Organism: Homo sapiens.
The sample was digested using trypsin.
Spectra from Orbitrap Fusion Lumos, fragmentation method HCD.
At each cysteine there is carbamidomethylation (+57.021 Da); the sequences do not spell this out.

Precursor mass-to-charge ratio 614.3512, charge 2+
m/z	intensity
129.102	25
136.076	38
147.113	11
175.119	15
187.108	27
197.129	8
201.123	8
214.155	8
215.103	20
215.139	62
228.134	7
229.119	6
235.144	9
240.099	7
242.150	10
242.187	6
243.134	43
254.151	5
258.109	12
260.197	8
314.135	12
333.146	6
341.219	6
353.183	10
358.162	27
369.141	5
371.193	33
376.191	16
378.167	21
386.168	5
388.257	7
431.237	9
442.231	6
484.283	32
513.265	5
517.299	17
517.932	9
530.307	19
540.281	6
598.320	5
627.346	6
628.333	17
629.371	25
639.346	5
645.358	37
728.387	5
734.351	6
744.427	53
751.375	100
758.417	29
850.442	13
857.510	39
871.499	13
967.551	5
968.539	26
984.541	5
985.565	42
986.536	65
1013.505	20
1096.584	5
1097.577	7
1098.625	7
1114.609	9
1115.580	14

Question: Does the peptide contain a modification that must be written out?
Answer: No modification to report.

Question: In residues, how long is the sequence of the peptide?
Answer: 10 residues long.

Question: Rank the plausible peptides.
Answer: LEQLVQEQLK (confidence 99%)

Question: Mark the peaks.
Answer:
- 147.113: y1
- 260.197: y2
- 388.257: y3
- 517.299: y4
- 645.358: y5
- 744.427: y6
- 857.510: y7
- 985.565: y8
- 1114.609: y9
- 243.134: b2
- 371.193: b3
- 484.283: b4
- 129.102: y1-H2O
- 242.187: y2-H2O
- 627.346: y5-H2O
- 628.333: y5-NH3
- 967.551: y8-H2O
- 968.539: y8-NH3
- 1097.577: y9-NH3
- 353.183: b3-H2O
- 215.139: a2
- 214.155: int QL-CO
- 228.134: int VQ
- 240.099: int EQ-H2O
- 242.150: int QL
- 258.109: int EQ
- 341.219: int QLV
- 386.168: int QEQ

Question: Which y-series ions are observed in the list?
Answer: y1, y2, y3, y4, y5, y6, y7, y8 and y9.

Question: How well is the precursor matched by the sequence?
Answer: The calculated m/z equals 614.3508; accordingly, the error equals +0.6 ppm.

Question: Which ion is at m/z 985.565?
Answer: The peak at m/z 985.565 belongs to y8, i.e. the last 8 residues (QLVQEQLK), charge 1+.